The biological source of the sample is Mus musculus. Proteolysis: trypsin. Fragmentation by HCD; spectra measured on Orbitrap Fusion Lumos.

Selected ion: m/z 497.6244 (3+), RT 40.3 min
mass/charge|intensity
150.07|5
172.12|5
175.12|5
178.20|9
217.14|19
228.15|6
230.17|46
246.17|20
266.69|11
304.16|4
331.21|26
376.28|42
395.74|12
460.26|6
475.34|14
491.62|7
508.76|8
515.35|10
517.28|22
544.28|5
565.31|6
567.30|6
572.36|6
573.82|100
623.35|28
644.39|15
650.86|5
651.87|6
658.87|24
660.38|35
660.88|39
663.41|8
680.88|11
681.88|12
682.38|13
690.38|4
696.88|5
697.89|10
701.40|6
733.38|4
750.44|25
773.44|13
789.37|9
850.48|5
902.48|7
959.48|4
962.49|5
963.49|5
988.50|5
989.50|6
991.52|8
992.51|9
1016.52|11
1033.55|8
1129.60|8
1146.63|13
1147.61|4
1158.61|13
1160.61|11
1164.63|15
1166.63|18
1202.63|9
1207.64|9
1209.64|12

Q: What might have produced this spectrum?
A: [TMT6plex]-TQLEEERK[TMT6plex]
Estimated probability: 0.99

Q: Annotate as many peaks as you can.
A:
tag ion	230.17
y1	376.28
y3-17	644.39
y4-17	773.44
y4^2+	395.74
y2^2+	266.69
y2-17	515.35
y5-17	902.48
parent-18^3+	491.62
b3	572.36
y5^2+	460.26
b4	701.40
b6	959.48

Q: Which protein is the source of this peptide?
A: Envoplakin (Evpl, Q9D952), residues 920 to 927.